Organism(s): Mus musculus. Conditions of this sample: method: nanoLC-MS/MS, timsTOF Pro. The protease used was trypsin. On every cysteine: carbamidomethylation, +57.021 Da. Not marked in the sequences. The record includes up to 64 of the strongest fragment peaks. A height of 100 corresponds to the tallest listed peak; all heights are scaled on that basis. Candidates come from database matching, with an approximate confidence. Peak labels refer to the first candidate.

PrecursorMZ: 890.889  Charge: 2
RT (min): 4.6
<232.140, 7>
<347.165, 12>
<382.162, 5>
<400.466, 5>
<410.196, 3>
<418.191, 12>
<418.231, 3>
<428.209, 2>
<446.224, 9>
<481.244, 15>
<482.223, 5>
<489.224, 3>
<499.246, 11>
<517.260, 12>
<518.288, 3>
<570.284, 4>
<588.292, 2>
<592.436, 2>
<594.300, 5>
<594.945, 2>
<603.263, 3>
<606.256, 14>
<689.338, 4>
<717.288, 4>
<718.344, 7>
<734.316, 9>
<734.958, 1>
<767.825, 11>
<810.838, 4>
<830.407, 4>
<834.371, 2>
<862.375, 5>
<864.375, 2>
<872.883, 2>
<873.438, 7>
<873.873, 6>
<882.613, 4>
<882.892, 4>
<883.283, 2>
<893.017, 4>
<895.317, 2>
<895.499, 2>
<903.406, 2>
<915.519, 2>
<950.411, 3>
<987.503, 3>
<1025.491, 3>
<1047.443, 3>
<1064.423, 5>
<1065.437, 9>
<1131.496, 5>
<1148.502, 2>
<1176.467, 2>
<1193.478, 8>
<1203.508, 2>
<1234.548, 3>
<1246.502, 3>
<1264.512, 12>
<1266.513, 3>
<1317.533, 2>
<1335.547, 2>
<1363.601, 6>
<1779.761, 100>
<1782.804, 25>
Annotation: 232.140 -> y2+ +GR, 347.165 -> y3+ +D, 446.224 -> y4+ +V, 606.256 -> y5+ +C, 734.316 -> y6+ +Q, 862.375 -> y7+ +Q, 1064.423 -> y9+ +DS, 1193.478 -> y10+ +E, 1264.512 -> y11+ +A, 1363.601 -> y12+ +V, 418.191 -> b5+, 517.260 -> b6+ +V, 588.292 -> b7+ +A, 1047.443 -> b11+, 1335.547 -> b13+ +QC, 717.288 -> y6-NH3+, 1176.467 -> y10-NH3+, 1246.502 -> y11-H2O+, 767.825 -> y14-NH3++, 810.838 -> y15-H2O++, 499.246 -> b6-H2O+, 570.284 -> b7-H2O+, 1317.533 -> b13-H2O+
Match: AASSTVAEDSQQCVDGR
Chance of being right: 0.99
Runners-up: none
Chemical formula: C68H113N23O31S; Backbone bonds with an ion: 10 of 16; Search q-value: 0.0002; Taxon: Mus musculus; Precursor neutral mass: 1779.763 Da